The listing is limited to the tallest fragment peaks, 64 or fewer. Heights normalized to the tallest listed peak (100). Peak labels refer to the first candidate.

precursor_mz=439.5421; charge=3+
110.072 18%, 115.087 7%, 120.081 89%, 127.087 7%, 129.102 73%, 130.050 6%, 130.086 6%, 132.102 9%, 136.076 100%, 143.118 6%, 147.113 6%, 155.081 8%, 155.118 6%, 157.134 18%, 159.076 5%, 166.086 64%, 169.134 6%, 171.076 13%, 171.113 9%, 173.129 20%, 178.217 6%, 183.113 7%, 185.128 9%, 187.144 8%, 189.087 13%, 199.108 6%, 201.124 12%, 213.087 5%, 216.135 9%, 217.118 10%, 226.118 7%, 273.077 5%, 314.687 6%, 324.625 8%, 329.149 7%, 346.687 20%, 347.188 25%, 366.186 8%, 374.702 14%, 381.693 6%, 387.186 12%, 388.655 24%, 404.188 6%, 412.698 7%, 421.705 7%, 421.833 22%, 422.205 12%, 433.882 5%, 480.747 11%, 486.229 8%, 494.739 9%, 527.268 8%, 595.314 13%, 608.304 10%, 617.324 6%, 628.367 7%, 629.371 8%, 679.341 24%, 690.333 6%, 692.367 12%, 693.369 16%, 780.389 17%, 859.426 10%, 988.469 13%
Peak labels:
166.086  y_1
329.149  y_2
216.135  b_2
617.324  b_6
366.186  b_7(2+)
859.426  b_8
988.469  b_9
494.739  b_9(2+)
199.108  b_2-NH3
421.705  b_8-NH3(2+)
486.229  b_9-NH3(2+)
120.081  F immonium
136.076  Y immonium
Putative peptide: KSKSADNQEYF (high)
Modifications: none; Share of listed intensity explained: 36%; Protein: Rho-related BTB domain-containing protein 1 (RHOBTB1, O94844); Residues: 636-646; Protein's organism: Homo sapiens; Order not fixed by the main ion series: K1-S2, K3-D6

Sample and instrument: The sample derives from Homo sapiens. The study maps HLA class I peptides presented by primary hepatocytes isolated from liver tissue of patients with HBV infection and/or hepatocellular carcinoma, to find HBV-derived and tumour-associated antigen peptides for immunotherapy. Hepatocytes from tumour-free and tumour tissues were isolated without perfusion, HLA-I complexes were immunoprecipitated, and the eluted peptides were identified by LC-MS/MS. Sample conditions: extract: HLA-I bound peptides (immunoprecipitation). There was no protease digestion in this experiment. Run on Orbitrap Fusion Lumos, fragmented with HCD.